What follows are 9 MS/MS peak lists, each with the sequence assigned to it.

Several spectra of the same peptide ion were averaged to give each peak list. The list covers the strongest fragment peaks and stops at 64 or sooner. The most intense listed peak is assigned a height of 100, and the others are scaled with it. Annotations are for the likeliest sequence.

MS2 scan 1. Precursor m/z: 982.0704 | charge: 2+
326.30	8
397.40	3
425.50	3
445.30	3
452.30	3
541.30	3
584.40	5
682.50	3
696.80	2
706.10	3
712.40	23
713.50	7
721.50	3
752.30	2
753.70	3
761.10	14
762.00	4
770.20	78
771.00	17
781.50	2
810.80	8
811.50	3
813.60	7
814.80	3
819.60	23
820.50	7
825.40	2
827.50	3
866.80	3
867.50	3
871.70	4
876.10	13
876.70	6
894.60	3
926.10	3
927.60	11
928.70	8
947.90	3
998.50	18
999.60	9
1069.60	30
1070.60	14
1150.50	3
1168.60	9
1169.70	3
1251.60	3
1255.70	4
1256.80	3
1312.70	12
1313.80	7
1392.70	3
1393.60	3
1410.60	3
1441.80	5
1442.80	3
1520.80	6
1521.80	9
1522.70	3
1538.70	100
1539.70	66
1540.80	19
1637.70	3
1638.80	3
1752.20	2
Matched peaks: b3 (326.30) | a4 (397.40) | y4 (445.30) | y7 (712.40) | y7 isotope (713.50) | y15++ (721.50) | y16-H2O++ (761.10) | y16++ (770.20) | y8 (813.60) | y17++ (819.60) | y18++ (876.10) | b9 (894.60) | y9 (927.60) | y9 isotope (928.70) | y10 (998.50) | y10 isotope (999.60) | y11 (1069.60) | y11 isotope (1070.60) | y12 (1168.60) | y12 isotope (1169.70) | b13 (1251.60) | y13 (1255.70) | y13 isotope (1256.80) | y14 (1312.70) | y14 isotope (1313.80) | y15 (1441.80) | y15 isotope (1442.80) | y16-H2O (1520.80) | y16-NH3 (1521.80) | y16-NH3 isotope (1522.70) | y16 (1538.70) | y16 isotope (1539.70)
Top hit: LVIVPEGSVAANTPAVRAAK [confident, 99%]
Bonds covered: 13 of 19

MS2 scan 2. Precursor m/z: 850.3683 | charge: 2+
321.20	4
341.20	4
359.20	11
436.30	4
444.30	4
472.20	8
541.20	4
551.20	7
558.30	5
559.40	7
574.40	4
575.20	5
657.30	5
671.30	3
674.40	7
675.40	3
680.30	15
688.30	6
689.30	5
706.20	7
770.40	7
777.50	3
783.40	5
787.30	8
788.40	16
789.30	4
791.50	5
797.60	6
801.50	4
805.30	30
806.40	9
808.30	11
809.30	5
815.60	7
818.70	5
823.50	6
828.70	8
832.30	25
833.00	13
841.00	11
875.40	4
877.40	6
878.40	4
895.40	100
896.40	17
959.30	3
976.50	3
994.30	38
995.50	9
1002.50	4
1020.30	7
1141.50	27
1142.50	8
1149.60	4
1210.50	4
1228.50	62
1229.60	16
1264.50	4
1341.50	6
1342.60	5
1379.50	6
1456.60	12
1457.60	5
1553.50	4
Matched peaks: y3 (321.20) | b3-H2O (341.20) | b3 (359.20) | y4 (436.30) | a4 (444.30) | b4 (472.20) | b5-H2O (541.20) | y5 (551.20) | y12++ (671.30) | y6 (680.30) | b6-H2O (688.30) | b6 (706.20) | b7-H2O (787.30) | b7-NH3 (788.40) | b7-NH3 isotope (789.30) | b7 (805.30) | b7 isotope (806.40) | y7 (808.30) | y7 isotope (809.30) | p-H2O++ (841.00) | b8-NH3 (875.40) | y8-H2O (877.40) | y8 (895.40) | y8 isotope (896.40) | y9-H2O (976.50) | y9 (994.30) | b9-H2O (1002.50) | b9 (1020.30) | y10 (1141.50) | y10 isotope (1142.50) | b10 (1149.60) | y11-H2O (1210.50) | y11 (1228.50) | y11 isotope (1229.60) | b11 (1264.50) | y12 (1341.50) | y12 isotope (1342.60) | b12 (1379.50) | y13 (1456.60) | y13 isotope (1457.60) | b14 (1553.50)
Top hit: NEDISFVSQEDDSSK [confident, 99%]
Bonds covered: 12 of 14

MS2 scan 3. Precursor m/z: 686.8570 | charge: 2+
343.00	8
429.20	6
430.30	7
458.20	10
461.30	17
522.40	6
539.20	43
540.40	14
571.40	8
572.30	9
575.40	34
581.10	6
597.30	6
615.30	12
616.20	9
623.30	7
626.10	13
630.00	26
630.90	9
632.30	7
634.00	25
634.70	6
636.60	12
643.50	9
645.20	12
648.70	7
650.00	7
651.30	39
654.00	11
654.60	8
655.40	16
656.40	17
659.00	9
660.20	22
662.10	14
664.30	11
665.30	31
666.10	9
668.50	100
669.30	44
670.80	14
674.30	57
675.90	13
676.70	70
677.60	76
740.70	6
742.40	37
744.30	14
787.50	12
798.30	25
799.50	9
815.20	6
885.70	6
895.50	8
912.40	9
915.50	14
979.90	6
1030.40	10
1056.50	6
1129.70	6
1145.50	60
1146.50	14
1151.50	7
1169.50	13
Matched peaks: b3 (343.00) | b4 or y9++ (458.20) | y5 (461.30) | y6 (575.40) | y12++ (630.00) | y7 (674.30) | p-H2O++ (677.60) | y8 (787.50) | b7 (798.30) | b8-NH3 (895.50) | b8 (912.40) | y9 (915.50) | y10 (1030.40) | b10 (1056.50) | y11 (1145.50) | y11 isotope (1146.50) | b11-H2O (1151.50) | b11 (1169.50)
Top hit: NIDDQLVNGSLGK [confident, 99%]
Bonds covered: 10 of 12

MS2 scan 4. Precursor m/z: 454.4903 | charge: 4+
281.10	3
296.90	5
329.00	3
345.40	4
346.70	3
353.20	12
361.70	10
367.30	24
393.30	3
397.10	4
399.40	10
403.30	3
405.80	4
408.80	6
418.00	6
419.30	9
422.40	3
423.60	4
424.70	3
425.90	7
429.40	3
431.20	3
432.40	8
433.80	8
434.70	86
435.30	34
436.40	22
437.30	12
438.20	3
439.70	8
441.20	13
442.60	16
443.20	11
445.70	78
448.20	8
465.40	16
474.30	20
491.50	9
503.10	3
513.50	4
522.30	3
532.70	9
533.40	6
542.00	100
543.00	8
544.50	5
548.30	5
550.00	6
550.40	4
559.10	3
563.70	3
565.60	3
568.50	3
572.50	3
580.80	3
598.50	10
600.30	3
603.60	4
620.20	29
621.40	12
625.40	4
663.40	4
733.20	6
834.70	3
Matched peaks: y10+++ (361.70) | b6++ (367.30) | y11+++ (399.40) | y4 (432.40) | y8++ (434.70) | b8-H2O++ (465.40) | b8++ (474.30) | y9++ (491.50) | y10++ (542.00) | y11++ (598.50) | b5 (620.20)
Top hit: NKDDFITIPHTTSLGR [confident, 99%]
Bonds covered: 5 of 15

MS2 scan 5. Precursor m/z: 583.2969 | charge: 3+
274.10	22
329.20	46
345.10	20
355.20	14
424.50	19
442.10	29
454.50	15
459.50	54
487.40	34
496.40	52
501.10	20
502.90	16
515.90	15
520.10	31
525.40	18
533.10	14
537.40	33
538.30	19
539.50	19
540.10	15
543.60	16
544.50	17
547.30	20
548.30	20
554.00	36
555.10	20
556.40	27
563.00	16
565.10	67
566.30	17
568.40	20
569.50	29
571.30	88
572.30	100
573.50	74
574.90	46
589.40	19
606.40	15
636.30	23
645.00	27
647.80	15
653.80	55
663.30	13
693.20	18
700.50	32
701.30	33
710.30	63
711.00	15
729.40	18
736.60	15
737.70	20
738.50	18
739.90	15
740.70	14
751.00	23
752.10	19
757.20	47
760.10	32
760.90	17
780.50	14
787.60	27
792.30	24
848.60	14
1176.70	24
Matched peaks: y2 (274.10) | b3 (329.20) | y3 (345.10) | y7++ (424.50) | y4 (459.50) | y9++ (496.40) | b9-H2O++ (515.90) | b5 (571.30) | y5 (572.30) | y11++ (653.80) | y6 (700.50) | y12++ (710.30) | b6 (757.20) | y13++ (760.10) | b14++ (787.60) | b10 (1176.70)
Top hit: NDVLEWGSFQLNAVR [confident, 99%]
Bonds covered: 12 of 14

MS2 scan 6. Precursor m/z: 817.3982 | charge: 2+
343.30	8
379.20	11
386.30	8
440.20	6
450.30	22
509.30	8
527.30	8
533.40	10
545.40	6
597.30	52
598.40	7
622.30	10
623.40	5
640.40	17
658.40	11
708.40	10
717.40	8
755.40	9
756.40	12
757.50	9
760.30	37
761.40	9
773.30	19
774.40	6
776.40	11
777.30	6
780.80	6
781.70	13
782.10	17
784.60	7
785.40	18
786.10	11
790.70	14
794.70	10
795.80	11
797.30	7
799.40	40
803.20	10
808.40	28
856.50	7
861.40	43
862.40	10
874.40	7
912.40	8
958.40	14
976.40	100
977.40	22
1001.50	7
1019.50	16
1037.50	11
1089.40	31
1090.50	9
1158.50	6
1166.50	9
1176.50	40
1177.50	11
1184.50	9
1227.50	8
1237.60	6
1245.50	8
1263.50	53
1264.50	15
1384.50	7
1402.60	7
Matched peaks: a4 (343.30) | y3 (379.20) | b5-H2O (440.20) | y4 (450.30) | b6-H2O (527.30) | y5 (597.30) | y5 isotope (598.40) | b7-H2O (640.40) | b7 (658.40) | y13++ (717.40) | b8-H2O (755.40) | y6 (760.30) | y6 isotope (761.40) | b8 (773.30) | b8 isotope (774.40) | p-H2O++ (808.40) | b9-H2O (856.50) | y7 (861.40) | y7 isotope (862.40) | b9 (874.40) | y8-H2O (958.40) | y8 (976.40) | y8 isotope (977.40) | b10-H2O (1019.50) | b10 (1037.50) | y9 (1089.40) | y9 isotope (1090.50) | y10-H2O (1158.50) | b11-H2O (1166.50) | y10 (1176.50) | y10 isotope (1177.50) | b11 (1184.50) | b12-H2O (1237.60) | y11-H2O (1245.50) | y11 (1263.50) | y11 isotope (1264.50) | b13-H2O (1384.50) | b13 (1402.60)
Top hit: LSGLSSLDTYFAM[Oxidation]GR [confident, 99%]
Bonds covered: 11 of 14

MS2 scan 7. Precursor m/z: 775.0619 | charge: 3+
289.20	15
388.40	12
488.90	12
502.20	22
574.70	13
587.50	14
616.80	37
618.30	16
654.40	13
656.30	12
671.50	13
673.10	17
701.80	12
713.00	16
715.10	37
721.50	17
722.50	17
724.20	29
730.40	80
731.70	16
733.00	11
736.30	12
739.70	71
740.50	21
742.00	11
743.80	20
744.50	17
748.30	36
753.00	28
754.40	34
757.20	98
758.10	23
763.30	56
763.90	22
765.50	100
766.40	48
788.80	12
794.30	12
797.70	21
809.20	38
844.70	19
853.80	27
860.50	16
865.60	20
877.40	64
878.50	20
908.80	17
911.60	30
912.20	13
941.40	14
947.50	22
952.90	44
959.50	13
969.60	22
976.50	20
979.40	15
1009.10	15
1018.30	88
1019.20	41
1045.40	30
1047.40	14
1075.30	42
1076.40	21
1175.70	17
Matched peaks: y2 (289.20) | y3 (388.40) | y8++ (488.90) | y4 (502.20) | y12++ (673.10) | b15-H2O++ (715.10) | b15++ (724.20) | y6 (730.40) | y14++ (765.50) | b8 (794.30) | b16++ (797.70) | y15++ (809.20) | b17++ (853.80) | y16++ (865.60) | y7 (877.40) | y7 isotope (878.50) | b18++ (911.60) | y18++ (952.90) | y8-NH3 or b19-H2O++ (959.50) | y8 (976.50) | b10 (979.40) | b20-H2O++ (1009.10) | b20++ (1018.30) | y20++ (1045.40) | y9 (1047.40) | b21++ (1075.30) | b12 (1175.70)
Top hit: SFGQSSLSGKPVTAVM[Oxidation]LDNVNR [confident, 99%]
Bonds covered: 16 of 21

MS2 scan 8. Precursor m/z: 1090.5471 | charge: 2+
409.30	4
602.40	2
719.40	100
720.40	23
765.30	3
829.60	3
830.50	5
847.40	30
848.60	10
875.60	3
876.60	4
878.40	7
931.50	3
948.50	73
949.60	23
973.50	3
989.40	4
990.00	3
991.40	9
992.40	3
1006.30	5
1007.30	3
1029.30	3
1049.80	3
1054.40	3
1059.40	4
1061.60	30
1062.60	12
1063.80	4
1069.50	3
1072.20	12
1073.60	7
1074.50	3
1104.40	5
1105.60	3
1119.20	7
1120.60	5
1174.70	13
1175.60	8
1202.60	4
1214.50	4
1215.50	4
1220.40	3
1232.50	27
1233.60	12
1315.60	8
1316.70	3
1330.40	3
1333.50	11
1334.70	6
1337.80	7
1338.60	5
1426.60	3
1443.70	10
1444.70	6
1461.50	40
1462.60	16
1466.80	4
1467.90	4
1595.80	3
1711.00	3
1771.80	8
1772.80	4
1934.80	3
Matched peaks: y3 (409.30) | y6 (719.40) | y6 isotope (720.40) | y7-NH3 (830.50) | y7 (847.40) | y7 isotope (848.60) | y8-NH3 (931.50) | y8 (948.50) | y8 isotope (949.60) | b8-NH3 (989.40) | b8 (1006.30) | b8 isotope (1007.30) | y9 (1061.60) | y9 isotope (1062.60) | y10 (1174.70) | y10 isotope (1175.60) | b10-H2O (1214.50) | b10 (1232.50) | b10 isotope (1233.60) | b11-H2O (1315.60) | b11 (1333.50) | b11 isotope (1334.70) | y11 (1337.80) | b12-H2O (1443.70) | b12 (1461.50) | b12 isotope (1462.60) | y12 (1466.80) | y12 isotope (1467.90) | y13 (1595.80) | b15 (1771.80) | b15 isotope (1772.80) | b16 (1934.80)
Top hit: LQDLDEEYLITQPNVYAR [confident, 99%]
Bonds covered: 10 of 17

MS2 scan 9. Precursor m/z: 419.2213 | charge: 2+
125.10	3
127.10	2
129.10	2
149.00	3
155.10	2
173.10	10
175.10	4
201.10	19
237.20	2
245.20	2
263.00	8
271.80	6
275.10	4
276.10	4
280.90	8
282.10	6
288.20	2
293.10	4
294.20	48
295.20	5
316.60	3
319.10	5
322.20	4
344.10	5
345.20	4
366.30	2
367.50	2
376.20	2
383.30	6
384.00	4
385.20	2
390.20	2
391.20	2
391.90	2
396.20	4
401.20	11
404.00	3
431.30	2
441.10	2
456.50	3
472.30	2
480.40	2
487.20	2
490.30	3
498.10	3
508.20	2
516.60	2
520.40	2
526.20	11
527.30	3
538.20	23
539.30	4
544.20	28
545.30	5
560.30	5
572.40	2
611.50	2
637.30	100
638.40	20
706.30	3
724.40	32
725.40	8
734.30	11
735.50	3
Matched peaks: a2 (173.10) | b2 (201.10) | y2 (294.20) | a4 (401.20) | b5-H2O (526.20) | b5-H2O isotope (527.30) | y4 (538.20) | y4 isotope (539.30) | b5 (544.20) | b5 isotope (545.30) | y5 (637.30) | y5 isotope (638.40) | y6-H2O (706.30) | y6 (724.40) | y6 isotope (725.40)
Top hit: LSVEDFK [probable, 95%]
Bonds covered: 4 of 6

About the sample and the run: Biological source: Schizosaccharomyces pombe. The technique used to fragment the peptides was CID. MS2 resolution: low (0.5 m/z tolerance).